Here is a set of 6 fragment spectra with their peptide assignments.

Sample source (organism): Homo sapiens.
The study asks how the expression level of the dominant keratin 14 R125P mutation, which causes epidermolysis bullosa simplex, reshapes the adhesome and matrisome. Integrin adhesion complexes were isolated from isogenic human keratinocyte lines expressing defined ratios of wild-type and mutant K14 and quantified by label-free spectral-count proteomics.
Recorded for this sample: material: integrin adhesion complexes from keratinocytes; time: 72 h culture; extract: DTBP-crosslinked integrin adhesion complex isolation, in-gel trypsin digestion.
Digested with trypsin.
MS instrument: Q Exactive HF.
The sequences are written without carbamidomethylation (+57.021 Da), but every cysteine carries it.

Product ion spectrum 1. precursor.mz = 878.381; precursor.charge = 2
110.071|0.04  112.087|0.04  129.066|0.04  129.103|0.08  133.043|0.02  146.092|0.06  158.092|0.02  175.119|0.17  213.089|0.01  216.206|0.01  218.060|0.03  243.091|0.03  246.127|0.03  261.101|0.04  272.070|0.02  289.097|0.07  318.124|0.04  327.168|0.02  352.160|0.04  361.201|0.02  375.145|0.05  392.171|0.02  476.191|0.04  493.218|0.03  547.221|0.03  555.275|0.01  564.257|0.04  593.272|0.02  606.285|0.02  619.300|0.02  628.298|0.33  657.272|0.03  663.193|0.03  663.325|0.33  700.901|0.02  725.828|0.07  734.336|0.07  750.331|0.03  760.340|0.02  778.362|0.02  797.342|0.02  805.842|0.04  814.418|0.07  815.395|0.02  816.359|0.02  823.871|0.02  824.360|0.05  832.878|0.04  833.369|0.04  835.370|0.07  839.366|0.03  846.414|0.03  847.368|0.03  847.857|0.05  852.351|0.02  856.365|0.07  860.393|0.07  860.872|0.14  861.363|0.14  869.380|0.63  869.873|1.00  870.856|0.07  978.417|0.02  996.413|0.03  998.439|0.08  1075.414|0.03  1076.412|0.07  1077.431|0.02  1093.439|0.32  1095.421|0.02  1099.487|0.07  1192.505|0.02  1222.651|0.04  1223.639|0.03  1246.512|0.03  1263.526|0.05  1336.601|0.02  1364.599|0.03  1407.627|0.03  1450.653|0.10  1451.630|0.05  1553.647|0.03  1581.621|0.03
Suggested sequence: QCPDRTYGDVATGCR (confidence 99%)
Peak assignments: y1 175.119; y3 392.171; y4 493.218; y5 564.257; y6 663.325; y7 778.362; y8 835.370; y9 998.439; y10 1099.487; y11++ 628.298; y13++ 734.336; b2 289.097; b5 657.272; b8 978.417; b9 1093.439; b9++ 547.221; b10 1192.505; b12 1364.599; y1-NH3 158.092; y2-NH3 318.124; y3-NH3 375.145; y4-NH3 476.191; y7-H2O 760.340; y13-NH3 1450.653; y13-NH3++ 725.828; y14-NH3++ 805.842; b2-NH3 272.070; b9-NH3 1076.412; b11-NH3 1246.512; a2 261.101; a12 1336.601; precursor-H2O++ 869.380; precursor-NH3++ 869.873; int(PD) 213.089; int(GC) 218.060; immonium R-NH3 112.087; immonium C(cam) 133.043

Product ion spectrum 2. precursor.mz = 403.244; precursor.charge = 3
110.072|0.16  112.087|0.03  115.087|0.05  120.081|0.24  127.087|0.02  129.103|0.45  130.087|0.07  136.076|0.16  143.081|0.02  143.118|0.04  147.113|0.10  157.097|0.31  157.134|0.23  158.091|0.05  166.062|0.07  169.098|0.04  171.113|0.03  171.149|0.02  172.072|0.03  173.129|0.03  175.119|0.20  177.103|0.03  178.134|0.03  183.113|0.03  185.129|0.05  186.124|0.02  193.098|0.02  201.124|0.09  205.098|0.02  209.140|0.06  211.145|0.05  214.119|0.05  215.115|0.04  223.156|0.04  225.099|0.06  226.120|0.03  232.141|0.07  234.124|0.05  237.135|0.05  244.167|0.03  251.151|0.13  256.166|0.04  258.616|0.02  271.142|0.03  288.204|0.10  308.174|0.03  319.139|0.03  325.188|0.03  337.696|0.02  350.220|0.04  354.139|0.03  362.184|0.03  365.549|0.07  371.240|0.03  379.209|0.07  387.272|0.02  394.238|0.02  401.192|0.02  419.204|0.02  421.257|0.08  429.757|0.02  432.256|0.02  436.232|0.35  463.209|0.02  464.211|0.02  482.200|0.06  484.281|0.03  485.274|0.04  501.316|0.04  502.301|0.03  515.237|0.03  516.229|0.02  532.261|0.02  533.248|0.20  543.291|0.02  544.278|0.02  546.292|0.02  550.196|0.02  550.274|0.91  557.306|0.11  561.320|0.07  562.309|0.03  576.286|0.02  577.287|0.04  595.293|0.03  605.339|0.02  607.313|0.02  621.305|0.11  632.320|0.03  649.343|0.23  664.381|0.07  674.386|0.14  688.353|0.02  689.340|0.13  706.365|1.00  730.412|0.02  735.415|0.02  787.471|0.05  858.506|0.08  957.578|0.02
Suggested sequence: LHVAILEREK (confidence 90%)
Peak assignments: y1 147.113; y3 432.256; y5 674.386; y5++ 337.696; y6 787.471; y6++ 394.238; y7 858.506; y7++ 429.757; y8 957.578; y9+++ 365.549; b2 251.151; b3 350.220; b4 421.257; y1-H2O 129.103; y1-NH3 130.087; y4-H2O 543.291; y4-NH3 544.278; a2 223.156; immonium H 110.072; immonium R-NH3 112.087

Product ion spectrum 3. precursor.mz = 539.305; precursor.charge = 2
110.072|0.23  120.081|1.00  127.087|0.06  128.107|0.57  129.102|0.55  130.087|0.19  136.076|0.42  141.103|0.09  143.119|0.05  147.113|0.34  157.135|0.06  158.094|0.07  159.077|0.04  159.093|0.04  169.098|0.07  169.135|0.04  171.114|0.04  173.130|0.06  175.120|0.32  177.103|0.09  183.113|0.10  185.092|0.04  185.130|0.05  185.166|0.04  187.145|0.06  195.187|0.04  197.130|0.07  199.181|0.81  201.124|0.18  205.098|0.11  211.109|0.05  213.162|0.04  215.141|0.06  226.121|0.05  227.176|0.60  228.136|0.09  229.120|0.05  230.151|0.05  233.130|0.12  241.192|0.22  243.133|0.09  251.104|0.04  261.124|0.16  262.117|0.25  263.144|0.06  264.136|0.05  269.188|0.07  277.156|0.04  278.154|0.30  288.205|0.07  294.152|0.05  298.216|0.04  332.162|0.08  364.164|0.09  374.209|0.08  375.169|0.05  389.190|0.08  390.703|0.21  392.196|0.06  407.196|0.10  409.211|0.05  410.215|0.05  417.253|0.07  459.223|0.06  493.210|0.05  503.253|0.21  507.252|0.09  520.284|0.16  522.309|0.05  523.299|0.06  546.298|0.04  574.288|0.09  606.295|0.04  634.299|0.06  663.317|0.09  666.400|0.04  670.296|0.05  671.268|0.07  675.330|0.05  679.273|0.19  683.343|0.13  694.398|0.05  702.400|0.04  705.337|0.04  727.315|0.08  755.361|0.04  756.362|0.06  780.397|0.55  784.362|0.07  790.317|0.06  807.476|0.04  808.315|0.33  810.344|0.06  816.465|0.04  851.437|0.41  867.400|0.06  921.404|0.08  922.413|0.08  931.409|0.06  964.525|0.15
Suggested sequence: ILAPYLEMK (confidence 99%)
Peak assignments: y1 147.113; y2 278.154; y3 407.196; y4 520.284; y5 683.343; y6 780.397; y6++ 390.703; y7 851.437; y8 964.525; b2 227.176; b3 298.216; y1-H2O 129.102; y1-NH3 130.087; y2-NH3 261.124; y3-H2O 389.190; y4-NH3 503.253; a2 199.181; int(APY) 332.162; int(PYL) 374.209; immonium Y 136.076

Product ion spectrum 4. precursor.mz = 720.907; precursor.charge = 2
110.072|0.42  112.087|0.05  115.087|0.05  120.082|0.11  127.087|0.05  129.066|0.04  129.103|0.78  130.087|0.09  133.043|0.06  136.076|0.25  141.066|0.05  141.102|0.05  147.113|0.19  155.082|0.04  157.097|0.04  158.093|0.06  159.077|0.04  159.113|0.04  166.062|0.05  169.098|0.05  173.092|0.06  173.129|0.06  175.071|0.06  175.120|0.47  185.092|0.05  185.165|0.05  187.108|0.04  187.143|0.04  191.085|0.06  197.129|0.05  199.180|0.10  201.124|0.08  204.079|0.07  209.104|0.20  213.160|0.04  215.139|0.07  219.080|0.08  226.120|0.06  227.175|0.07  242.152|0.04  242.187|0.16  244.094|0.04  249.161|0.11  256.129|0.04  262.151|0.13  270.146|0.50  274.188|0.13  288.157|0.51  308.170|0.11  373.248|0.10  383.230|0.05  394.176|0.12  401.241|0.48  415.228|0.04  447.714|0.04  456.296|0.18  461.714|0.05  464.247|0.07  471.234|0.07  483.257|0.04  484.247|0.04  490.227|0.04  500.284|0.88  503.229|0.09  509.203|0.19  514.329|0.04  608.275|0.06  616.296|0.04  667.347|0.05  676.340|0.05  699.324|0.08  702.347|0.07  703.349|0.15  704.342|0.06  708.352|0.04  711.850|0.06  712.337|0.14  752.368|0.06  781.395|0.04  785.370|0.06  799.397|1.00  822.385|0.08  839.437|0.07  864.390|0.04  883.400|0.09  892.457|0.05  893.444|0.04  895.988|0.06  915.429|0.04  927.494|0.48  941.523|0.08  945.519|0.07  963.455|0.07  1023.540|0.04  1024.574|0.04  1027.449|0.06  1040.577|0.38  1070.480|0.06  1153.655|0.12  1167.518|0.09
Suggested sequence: SSIIIKPSDPVER (confidence 98%)
Peak assignments: y1 175.120; y4 500.284; y6 702.347; y7 799.397; y8 927.494; y8++ 464.247; y9 1040.577; y10 1153.655; b2 175.071; b3 288.157; b4 401.241; b5 514.329; b9 941.523; y1-NH3 158.093; y4-NH3 483.257; y7-H2O 781.395; y9-NH3 1023.540; b3-H2O 270.146; b4-H2O 383.230; a4 373.248; int(PS-CO) 157.097; int(SI-CO) 173.129; int(PS) 185.092; int(PV) 197.129; int(II-CO) 199.180; int(SI) 201.124; int(II) 227.175; int(IK) 242.187; immonium R-NH3 112.087

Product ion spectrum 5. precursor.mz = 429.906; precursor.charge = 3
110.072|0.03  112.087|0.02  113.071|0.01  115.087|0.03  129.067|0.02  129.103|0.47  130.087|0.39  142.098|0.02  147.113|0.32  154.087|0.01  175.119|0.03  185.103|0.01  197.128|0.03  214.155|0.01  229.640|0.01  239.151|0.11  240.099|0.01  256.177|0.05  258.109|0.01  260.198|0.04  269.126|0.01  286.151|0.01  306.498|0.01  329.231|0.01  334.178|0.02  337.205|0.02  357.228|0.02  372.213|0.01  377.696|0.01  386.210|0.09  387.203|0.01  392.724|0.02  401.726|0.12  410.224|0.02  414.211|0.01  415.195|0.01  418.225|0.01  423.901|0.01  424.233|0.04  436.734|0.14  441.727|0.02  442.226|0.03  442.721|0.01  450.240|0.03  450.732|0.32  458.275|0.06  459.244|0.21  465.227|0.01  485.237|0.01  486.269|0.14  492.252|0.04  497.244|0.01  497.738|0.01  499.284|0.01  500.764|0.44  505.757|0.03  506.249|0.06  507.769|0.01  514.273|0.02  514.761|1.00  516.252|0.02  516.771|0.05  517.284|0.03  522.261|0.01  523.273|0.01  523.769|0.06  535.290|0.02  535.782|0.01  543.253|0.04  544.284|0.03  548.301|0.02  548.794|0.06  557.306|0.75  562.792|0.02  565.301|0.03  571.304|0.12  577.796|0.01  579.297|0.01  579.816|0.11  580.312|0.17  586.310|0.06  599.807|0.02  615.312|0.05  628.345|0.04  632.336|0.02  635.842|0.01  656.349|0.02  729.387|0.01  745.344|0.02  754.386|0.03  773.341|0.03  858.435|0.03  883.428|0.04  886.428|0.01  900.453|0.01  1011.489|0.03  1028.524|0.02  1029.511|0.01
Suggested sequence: VRTEEREQIK (confidence 99%)
Peak assignments: y1 147.113; y2 260.198; y5++ 337.205; y6++ 401.726; y8++ 516.771; b2 256.177; b3 357.228; b4 486.269; b5 615.312; b6++ 386.210; b7 900.453; b7++ 450.732; b8 1028.524; b8++ 514.761; b9++ 571.304; y1-H2O 129.103; y1-NH3 130.087; y4-H2O 499.284; y6-H2O++ 392.724; y8-H2O++ 507.769; y9-NH3++ 586.310; b2-NH3 239.151; b6-NH3 754.386; b6-NH3++ 377.696; b7-NH3 883.428; b7-H2O++ 441.727; b8-NH3 1011.489; b8-H2O++ 505.757; b8-NH3++ 506.249; b9-NH3++ 562.792; a3 329.231; a4 458.275; precursor-H2O+++ 423.901; precursor-NH3+++ 424.233; int(EQ-H2O) 240.099; int(EQ) 258.109; int(ER) 286.151; int(RTE) 387.203; int(REQ) 414.211; int(EER) 415.195; int(EREQ) 543.253; immonium R-NH3 112.087

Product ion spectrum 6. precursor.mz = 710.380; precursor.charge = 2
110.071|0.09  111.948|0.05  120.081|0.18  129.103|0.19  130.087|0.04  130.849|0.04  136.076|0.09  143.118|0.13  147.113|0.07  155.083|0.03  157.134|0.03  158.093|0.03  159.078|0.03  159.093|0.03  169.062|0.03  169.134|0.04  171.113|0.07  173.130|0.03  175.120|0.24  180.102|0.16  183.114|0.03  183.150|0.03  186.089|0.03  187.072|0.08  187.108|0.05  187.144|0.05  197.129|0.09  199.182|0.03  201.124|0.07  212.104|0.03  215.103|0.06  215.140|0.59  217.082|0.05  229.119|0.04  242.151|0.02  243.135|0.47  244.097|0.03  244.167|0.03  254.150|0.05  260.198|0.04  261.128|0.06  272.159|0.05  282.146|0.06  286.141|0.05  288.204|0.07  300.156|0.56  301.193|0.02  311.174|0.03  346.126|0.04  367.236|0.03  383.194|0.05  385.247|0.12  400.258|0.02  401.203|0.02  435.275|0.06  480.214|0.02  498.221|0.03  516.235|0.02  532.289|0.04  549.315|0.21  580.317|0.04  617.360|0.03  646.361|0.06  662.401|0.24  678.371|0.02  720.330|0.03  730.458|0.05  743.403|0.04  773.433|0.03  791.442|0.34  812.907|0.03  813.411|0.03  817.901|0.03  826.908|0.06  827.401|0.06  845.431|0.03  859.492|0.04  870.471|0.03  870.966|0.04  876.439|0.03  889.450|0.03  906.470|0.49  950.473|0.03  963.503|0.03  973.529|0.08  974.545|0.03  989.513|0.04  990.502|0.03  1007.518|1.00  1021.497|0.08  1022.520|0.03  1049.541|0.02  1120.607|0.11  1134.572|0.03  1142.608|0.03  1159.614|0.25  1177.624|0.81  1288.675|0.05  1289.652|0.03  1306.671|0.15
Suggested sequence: LEGLTDEINFLR (confidence 99%)
Peak assignments: y1 175.120; y2 288.204; y3 435.275; y4 549.315; y5 662.401; y6 791.442; y7 906.470; y8 1007.518; y9 1120.607; y10 1177.624; y11 1306.671; b2 243.135; b3 300.156; y1-NH3 158.093; y4-NH3 532.289; y6-H2O 773.433; y7-NH3 889.450; y8-H2O 989.513; y10-H2O 1159.614; y10-H2O++ 580.317; y11-NH3 1289.652; b3-H2O 282.146; a2 215.140; a3 272.159; int(GL-CO) 143.118; int(EG-CO) 159.078; int(EG-H2O) 169.062; int(GL) 171.113; int(EG) 187.072; int(TD) 217.082; int(TDE) 346.126; int(EGLT) 401.203; immonium F 120.081